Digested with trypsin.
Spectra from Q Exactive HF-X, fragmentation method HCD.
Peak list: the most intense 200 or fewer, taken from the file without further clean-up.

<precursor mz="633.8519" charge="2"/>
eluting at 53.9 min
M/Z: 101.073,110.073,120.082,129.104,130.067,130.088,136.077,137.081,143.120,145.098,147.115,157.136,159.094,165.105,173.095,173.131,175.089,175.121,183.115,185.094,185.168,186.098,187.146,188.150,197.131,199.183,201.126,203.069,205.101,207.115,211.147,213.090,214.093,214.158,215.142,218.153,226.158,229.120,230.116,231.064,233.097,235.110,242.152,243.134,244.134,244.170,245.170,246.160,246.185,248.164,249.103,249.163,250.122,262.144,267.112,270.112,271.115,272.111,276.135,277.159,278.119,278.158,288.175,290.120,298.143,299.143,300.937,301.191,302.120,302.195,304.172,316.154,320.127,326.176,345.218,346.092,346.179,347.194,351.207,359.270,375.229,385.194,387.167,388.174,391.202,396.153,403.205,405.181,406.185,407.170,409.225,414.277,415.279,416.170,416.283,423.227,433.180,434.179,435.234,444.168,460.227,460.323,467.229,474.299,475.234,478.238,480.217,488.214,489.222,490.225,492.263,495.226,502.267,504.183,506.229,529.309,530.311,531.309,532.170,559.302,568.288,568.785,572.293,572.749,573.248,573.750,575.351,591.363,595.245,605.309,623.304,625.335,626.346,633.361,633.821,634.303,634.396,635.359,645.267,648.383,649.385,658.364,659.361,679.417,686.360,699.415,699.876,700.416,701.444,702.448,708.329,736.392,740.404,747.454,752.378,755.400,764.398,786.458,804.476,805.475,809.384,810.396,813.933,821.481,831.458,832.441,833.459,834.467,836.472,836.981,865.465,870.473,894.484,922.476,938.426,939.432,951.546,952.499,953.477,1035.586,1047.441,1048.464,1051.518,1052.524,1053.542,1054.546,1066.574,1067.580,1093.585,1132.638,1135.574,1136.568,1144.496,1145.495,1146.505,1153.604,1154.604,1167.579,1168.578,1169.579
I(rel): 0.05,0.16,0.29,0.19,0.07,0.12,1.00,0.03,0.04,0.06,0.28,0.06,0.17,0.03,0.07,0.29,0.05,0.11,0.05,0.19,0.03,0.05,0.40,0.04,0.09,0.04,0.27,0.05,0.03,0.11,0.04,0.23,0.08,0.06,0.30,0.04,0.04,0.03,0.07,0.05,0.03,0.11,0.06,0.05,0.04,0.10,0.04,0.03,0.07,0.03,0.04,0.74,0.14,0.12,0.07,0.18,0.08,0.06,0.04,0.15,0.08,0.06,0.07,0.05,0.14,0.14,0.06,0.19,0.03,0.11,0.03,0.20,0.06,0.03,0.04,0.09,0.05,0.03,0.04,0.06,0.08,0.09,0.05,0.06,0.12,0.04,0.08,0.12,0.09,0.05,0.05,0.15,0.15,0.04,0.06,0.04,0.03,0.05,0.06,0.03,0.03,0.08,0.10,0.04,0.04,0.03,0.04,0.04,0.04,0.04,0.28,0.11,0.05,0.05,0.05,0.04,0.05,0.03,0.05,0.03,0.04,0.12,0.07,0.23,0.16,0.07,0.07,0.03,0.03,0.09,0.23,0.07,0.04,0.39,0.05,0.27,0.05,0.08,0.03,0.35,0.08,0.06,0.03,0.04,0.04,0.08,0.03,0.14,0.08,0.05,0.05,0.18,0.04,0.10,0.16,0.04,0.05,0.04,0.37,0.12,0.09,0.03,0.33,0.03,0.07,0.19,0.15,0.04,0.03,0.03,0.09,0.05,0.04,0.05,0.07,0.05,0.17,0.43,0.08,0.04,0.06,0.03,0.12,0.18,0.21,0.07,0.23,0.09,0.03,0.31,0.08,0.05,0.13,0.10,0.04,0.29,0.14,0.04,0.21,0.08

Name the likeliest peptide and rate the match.
ISDFGVGMTLVK (0.99)

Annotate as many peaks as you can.
147.12: y1 | 246.19: y2 | 359.27: y3 | 460.32: y4 | 591.36: y5 | 648.38: y6 | 747.45: y7 | 804.48: y8 | 951.55: y9 | 1066.57: y10 | 1153.60: y11 | 201.13: b2 | 316.15: b3 | 129.10: y1-H2O | 130.09: y1-NH3 | 786.46: y8-H2O | 183.12: b2-H2O | 298.14: b3-H2O | 173.13: a2 | 625.34: p-NH3^2 | 272.11: int(GMT-H2O) | 290.12: int(GMT) | 304.17: int(FGV) | 320.13: int(DFG) | 403.21: int(GMTL) | 120.08: immonium F | 649.39: y6 13C | 805.48: y8 13C | 1067.58: y10 13C | 1154.60: y11 13C

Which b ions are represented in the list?
b2 and b3.

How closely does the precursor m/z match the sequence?
theoretical_mz=633.8418; error=+16.0 ppm.

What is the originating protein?
KpsF/GutQ family sugar-phosphate isomerase (KII88_06150, A0AB35G057, Leuconostoc gelidum), residues 225 to 236; the same sequence is also encoded elsewhere (other genes: 1).